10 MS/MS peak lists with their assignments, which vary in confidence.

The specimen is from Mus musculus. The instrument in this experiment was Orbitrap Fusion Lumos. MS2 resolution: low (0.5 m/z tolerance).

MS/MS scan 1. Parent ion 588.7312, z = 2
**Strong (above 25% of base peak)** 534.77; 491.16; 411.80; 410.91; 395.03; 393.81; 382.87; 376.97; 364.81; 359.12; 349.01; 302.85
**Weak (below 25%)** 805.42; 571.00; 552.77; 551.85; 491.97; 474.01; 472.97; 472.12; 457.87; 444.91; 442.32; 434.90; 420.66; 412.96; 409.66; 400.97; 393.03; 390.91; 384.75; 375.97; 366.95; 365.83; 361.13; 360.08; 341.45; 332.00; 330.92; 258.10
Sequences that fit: no reliable match

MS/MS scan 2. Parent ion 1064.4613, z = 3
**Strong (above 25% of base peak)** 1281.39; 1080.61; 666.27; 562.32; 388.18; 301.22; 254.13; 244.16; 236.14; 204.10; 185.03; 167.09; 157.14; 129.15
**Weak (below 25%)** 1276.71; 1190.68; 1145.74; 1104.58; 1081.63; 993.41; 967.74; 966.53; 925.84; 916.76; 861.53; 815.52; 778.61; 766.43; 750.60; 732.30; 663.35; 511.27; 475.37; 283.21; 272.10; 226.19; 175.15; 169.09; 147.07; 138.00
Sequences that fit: unassigned

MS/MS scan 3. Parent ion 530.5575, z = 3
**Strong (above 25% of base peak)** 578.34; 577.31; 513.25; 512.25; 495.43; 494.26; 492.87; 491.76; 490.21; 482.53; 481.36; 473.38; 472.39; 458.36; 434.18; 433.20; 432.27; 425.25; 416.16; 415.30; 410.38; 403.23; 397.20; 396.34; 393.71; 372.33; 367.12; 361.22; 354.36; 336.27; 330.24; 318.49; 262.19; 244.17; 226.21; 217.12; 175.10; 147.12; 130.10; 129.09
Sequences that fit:
1. DKKEST[+79.9663]DESEVDK, low, 60%
2. DKKES[+79.9663]TDESEVDK, low, 40%
Taxon: Mus musculus
Annotation for the first candidate: 147.12 is y1+, 244.17 is b2+, 262.19 is y2+, 361.22 is y3+, 372.33 is b3+, 490.21 is y4+, 577.31 is y5+

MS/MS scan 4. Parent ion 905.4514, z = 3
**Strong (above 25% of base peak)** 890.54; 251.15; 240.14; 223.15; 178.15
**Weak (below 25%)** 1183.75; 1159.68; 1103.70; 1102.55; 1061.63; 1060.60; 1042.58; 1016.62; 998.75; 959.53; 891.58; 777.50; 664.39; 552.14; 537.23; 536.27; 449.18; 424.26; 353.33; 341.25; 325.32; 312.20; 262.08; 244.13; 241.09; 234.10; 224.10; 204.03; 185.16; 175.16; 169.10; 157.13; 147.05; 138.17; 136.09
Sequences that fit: none found

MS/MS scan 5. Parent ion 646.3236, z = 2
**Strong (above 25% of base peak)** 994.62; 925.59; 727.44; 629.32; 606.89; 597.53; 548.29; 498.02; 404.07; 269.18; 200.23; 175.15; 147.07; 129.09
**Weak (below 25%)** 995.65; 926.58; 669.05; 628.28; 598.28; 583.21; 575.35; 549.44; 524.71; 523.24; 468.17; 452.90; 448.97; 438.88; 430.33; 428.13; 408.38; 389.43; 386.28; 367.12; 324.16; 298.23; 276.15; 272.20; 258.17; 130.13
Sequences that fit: no confident match

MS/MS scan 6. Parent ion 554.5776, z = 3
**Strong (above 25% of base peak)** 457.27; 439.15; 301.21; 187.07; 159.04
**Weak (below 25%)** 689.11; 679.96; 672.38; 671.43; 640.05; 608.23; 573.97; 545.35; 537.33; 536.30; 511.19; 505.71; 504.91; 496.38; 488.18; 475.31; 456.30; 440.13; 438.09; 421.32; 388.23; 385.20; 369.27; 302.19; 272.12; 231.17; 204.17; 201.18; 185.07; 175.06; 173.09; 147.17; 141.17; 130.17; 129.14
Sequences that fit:
1. DAVTEGNHS[+79.9663]PVSSPGK, high, 95%
Matched intensity: 58%
Backbone bonds with an ion: 9 of 15
Taxon: Mus musculus
Stretches of unproven order: D1-A2, T4-E5, G6-S9, P10-V11
Annotation: 129.14 is y1-H2O+, 147.17 is y1+, 159.04 is a2+, 187.07 is b2+, 204.17 is y2+, 301.21 is y3+, 388.23 is y4+, 457.27 is y5-H2O+, 475.31 is y5+, 496.38 is b9++ or y10-H3PO4++, 573.97 is y11++, 640.05 is y13-H3PO4++, 671.43 is y7+, 679.96 is y13-H2O++, 689.11 is y13++

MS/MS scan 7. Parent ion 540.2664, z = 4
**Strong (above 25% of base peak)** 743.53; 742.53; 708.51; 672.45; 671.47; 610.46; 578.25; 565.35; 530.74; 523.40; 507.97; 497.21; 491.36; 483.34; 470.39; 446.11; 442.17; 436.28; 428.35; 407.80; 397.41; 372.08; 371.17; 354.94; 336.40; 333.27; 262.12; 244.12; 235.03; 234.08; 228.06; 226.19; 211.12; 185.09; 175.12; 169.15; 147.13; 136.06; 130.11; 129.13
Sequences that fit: no reliable match

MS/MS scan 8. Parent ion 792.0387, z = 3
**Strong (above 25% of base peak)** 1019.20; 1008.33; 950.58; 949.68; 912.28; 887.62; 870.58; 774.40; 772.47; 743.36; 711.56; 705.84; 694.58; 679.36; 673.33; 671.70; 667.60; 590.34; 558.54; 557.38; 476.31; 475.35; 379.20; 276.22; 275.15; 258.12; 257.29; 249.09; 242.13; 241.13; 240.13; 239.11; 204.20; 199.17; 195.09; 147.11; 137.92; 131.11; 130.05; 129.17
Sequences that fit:
1. LQHTGPADDGATRS[+79.9663]PSIDSIQK, moderate, 75%
2. LQHTGPADDGAT[+79.9663]RSPSIDSIQK, very low, 10%
3. LQHTGPADDGATRSPS[+79.9663]IDSIQK, very low, 5%
4. LQHT[+79.9663]GPADDGATRSPSIDSIQK, very low, 5%
Taxon: Mus musculus
Annotation for the first candidate: 147.11 is y1+, 242.13 is b2+, 275.15 is y2+, 379.20 is b3+, 475.35 is y4+, 590.34 is y5+, 705.84 is y20-H2O+++, 743.36 is b21+++, 887.62 is y8+

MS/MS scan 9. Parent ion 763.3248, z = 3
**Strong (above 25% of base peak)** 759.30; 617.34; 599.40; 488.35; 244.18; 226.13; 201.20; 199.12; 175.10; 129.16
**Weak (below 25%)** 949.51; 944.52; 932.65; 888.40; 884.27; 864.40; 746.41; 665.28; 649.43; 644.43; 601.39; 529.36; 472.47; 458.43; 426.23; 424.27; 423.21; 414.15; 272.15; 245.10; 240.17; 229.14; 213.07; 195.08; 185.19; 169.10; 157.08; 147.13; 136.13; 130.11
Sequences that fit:
1. EVPPPPVEES[+79.9663]EEEDDDGLPK with an M+1 precursor, very high, 99%
Matched intensity: 49%
Backbone bonds with an ion: 10 of 19
Taxon: Mus musculus
Stretches of unproven order: E1-V2, V7-E12, G17-L18
Annotation: 129.16 is y1-H2O+, 147.13 is y1+, 201.20 is a2+, 226.13 is y2-H2O+, 229.14 is b2+, 244.18 is y2+, 414.15 is y4+, 423.21 is b4+, 529.36 is y5+, 599.40 is b6-H2O+, 617.34 is b6+, 644.43 is y6+, 759.30 is y7+, 888.40 is y8+, 932.65 is y17-H3PO4++ or y16++

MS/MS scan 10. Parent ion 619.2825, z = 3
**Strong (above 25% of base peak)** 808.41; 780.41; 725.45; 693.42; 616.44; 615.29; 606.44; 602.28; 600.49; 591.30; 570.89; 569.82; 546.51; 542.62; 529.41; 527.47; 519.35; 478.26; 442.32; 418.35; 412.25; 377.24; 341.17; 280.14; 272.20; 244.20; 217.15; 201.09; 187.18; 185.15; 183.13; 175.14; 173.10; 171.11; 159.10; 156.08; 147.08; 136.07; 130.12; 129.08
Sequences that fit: unknown